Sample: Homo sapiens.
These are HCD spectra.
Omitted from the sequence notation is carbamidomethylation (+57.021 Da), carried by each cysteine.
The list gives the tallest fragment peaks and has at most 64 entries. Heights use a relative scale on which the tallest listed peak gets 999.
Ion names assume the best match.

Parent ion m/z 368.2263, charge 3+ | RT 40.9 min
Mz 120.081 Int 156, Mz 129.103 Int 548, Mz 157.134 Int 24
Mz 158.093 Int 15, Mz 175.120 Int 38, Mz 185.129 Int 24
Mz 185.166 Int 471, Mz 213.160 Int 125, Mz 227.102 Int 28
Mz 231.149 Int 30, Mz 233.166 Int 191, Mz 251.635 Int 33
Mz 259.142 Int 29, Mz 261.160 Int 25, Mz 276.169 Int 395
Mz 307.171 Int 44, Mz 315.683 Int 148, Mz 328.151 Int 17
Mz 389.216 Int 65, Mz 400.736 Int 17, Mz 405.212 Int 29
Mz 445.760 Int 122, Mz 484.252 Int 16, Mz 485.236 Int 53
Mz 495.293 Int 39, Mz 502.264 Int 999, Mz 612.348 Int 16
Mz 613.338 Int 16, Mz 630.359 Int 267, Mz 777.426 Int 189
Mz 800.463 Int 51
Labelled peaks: 175.120 = y1+ +R; 276.169 = y2+ +T; 405.212 = y3+ +E; 502.264 = y4+ +P; 251.635 = y4++; 630.359 = y5+ +K; 315.683 = y5++; 777.426 = y6+ +F; 389.216 = y6++; 445.760 = y7++ +L; 495.293 = y8++ +V; 213.160 = b2+ +LV; 158.093 = y1-NH3+; 259.142 = y2-NH3+; 484.252 = y4-H2O+; 485.236 = y4-NH3+; 612.348 = y5-H2O+; 613.338 = y5-NH3+; 307.171 = y5-NH3++; 185.166 = a2+; 227.102 = internal PE; 233.166 = internal LF-CO; 261.160 = internal LF; 328.151 = internal PET; 120.081 = imm(F)
Candidates: {"LVLFKPETR": 0.99}
Elemental formula: C52H87N13O13
Precursor mass error: +2.2 ppm
Matched intensity: 84%
Cleavages seen: 8 of 8
Protein: Photoreceptor-specific nuclear receptor (NR2E3, Q9Y5X4)
Location: 326-334
Taxon: Homo sapiens
Observed mass: 1101.657 Da
Order taken from the database: none